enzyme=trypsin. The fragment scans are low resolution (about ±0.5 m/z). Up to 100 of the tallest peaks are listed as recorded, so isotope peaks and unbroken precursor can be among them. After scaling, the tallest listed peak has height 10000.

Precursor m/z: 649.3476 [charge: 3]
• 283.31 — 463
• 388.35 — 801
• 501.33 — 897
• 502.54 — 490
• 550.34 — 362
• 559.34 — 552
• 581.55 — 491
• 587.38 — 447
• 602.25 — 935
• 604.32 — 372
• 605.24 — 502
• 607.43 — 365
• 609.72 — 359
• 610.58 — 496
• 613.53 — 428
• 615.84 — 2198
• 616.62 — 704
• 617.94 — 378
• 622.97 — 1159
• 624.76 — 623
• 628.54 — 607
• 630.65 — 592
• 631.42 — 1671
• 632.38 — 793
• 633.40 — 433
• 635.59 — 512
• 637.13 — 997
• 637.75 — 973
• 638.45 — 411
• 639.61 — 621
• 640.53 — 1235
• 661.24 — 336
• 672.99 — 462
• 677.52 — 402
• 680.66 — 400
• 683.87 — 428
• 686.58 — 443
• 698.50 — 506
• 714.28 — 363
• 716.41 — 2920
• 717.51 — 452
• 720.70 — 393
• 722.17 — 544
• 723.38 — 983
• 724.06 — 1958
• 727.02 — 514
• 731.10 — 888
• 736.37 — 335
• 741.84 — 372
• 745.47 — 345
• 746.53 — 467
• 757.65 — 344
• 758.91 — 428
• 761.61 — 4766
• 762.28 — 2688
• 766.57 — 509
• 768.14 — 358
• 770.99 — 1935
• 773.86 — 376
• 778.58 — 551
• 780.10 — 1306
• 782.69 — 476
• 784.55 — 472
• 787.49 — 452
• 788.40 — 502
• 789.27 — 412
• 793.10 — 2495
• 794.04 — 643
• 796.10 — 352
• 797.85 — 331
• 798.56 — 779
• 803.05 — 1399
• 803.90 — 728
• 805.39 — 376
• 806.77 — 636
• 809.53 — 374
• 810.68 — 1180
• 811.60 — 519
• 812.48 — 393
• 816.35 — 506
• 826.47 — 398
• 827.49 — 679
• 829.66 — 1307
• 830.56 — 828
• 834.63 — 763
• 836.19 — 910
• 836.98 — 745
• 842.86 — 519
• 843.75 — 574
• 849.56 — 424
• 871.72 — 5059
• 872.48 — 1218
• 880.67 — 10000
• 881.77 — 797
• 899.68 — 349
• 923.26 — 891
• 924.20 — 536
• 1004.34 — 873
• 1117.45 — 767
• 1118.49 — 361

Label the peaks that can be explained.
y3+ +LQK	388.35
y4+ +L	501.33
y5+ +T	602.25
y6+ +N	716.41
y7+ +I	829.66
y15++	880.67
b7+	788.40
b9+ +TD	1004.34
b10+ +I	1117.45
b11++ +I	615.84
b13++ +NT	723.38
b14++ +L	780.10
y15-H2O++	871.72
b14-H2O++	770.99
y6+ isotope	717.51
y7+ isotope	830.56
b10+ isotope	1118.49

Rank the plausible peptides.
#1 SVFGSFYTDIINTLLQK (prob. 99%)

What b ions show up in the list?
b7, b9, b10, b11, b13 and b14.

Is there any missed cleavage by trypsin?
It has none.